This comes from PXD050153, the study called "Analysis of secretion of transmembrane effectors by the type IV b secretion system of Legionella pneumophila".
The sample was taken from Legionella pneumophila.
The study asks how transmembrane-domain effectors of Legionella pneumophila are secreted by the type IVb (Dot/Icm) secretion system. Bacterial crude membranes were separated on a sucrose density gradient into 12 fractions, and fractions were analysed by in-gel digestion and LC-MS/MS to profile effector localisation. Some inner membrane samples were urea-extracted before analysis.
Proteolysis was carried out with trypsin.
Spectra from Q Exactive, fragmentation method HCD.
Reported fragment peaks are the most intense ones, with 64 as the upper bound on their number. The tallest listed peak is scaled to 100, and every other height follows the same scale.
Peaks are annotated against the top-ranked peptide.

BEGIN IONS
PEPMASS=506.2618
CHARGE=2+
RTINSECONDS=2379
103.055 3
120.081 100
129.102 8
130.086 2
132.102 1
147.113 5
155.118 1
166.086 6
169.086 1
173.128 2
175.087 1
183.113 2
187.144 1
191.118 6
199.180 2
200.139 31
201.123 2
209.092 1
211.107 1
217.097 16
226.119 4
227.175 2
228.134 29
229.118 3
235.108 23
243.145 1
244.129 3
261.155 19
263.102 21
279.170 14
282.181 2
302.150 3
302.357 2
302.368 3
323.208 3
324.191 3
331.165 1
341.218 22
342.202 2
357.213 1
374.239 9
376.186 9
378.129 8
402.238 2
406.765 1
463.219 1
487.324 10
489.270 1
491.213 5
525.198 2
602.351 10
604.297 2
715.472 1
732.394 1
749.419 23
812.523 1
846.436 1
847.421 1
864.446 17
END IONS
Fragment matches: y1 at 147.113, y2 at 261.155, y3 at 374.239, y4 at 487.324, y5 at 602.351, y6 at 749.419, y7 at 864.446, b2 at 263.102, b4 at 525.198, y1-H2O at 129.102, y1-NH3 at 130.086, y2-H2O at 243.145, y2-NH3 at 244.129, y3-NH3 at 357.213, y6-NH3 at 732.394, y7-H2O at 846.436, y7-NH3 at 847.421, a2 at 235.108, int(LL-CO) at 199.180, int(LN-CO) at 200.139, int(DL-CO) at 201.123, int(LL) at 227.175, int(LN) at 228.134, int(DL) at 229.118, int(LLN) at 341.218, int(DLL) at 342.202, int(FDL) at 376.186, int(DFD) at 378.129, int(FDLL) at 489.270, int(DFDL) at 491.213, F immonium at 120.081
Top hit: FDFDLLNK
Posterior probability: 0.99
Monoisotopic mass: 1010.5073 Da
Cleavages seen: 7 of 7
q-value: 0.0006
Residues whose order the peaks leave open: none